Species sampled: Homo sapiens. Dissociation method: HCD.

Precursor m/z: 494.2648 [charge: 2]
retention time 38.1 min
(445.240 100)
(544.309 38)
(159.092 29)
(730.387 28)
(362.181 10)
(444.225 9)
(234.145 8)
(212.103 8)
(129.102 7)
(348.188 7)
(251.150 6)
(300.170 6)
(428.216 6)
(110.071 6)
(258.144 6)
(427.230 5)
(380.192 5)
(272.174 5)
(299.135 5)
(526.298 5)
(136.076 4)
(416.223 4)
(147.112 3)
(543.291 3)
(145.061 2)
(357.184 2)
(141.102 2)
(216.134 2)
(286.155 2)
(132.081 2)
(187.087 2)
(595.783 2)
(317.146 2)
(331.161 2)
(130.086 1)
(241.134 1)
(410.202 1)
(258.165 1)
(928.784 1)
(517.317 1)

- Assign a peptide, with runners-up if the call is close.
  * SGLWVPNSK (prob. 99%)

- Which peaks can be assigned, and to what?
  y(1)-H2O 129.102
y(1)-NH3 130.086
b(2) 145.061
y(1) 147.112
imm. W 159.092
internal-PN 212.103
y(2)-H2O 216.134
y(2) 234.145
b(3) 258.144
internal-LW-CO 272.174
internal-WV 286.155
internal-PNS 299.135
internal-LW 300.170
y(3)-NH3 331.161
y(3) 348.188
y(6)-NH3^2 357.184
y(4)-H2O 427.230
y(4)-NH3 428.216
b(4) 444.225
y(4) 445.240
y(5)-H2O 526.298
b(5) 543.291
y(5) 544.309
y(6) 730.387

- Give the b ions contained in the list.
  b2, b3, b4 and b5.

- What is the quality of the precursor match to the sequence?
  The deviation from the calculated m/z of 494.2665 is -3.5 ppm.

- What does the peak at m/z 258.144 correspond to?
  For m/z 258.144, the assignment is b(3): the first 3 residues (SGL), charge 1+.

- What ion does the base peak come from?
  m/z: 445.240 | Ion: y(4) | Description: the last 4 residues (PNSK), charge 1+